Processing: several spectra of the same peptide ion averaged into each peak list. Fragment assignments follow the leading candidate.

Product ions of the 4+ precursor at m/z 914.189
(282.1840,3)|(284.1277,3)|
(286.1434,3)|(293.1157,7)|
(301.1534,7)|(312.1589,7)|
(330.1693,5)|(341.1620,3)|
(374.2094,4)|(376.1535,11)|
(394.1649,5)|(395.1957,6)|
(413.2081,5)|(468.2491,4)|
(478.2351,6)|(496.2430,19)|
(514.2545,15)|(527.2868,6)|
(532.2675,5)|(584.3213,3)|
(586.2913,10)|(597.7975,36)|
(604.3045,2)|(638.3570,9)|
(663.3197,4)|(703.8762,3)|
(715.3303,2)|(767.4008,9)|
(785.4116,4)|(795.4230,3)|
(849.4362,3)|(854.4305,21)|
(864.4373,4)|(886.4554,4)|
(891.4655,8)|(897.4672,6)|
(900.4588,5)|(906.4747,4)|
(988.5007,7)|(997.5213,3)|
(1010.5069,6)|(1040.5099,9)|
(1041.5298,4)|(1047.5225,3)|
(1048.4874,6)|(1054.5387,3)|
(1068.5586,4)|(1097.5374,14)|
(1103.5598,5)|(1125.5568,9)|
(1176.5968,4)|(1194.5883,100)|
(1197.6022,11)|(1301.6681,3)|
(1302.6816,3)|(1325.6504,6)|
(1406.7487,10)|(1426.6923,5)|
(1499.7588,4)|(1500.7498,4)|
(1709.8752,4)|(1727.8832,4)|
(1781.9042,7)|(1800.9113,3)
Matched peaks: y6 at 638.3570 | y7 +E at 767.4008 | y8 +S at 854.4305 | y9 +W at 1040.5099 | y10 +G at 1097.5374 | y11 +P at 1194.5883 | y11 2+ at 597.7975 | y28 3+ at 1047.5225 | b3 +E(-18.01)VT at 312.1589 | b4 +T at 413.2081 | b5 +T at 514.2545 | b8 +PLA at 795.4230 | b16 at 1709.8752 | y11-H2O at 1176.5968 | b4-H2O at 395.1957 | b5-H2O at 496.2430 | int. PLA at 282.1840 | int. YE at 293.1157 | int. PGW at 341.1620 | int. PIY at 374.2094 | int. YET-H2O at 376.1535 | int. YET at 394.1649 | int. PLAAD at 468.2491 | int. PIYET at 604.3045 | y9 M+1 at 1041.5298
Best match: E(-18.01)VTTTPLAADDWKGLEPIYETM(+15.99)PGWSESTFGVK, probability 0.80; or E(-18.01)VTTTPLAADDW(+15.99)KGLEPIYETMPGWSESTFGVK, probability 0.05

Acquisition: In terms of species, the sample is from Escherichia coli. Fragmentation used: HCD.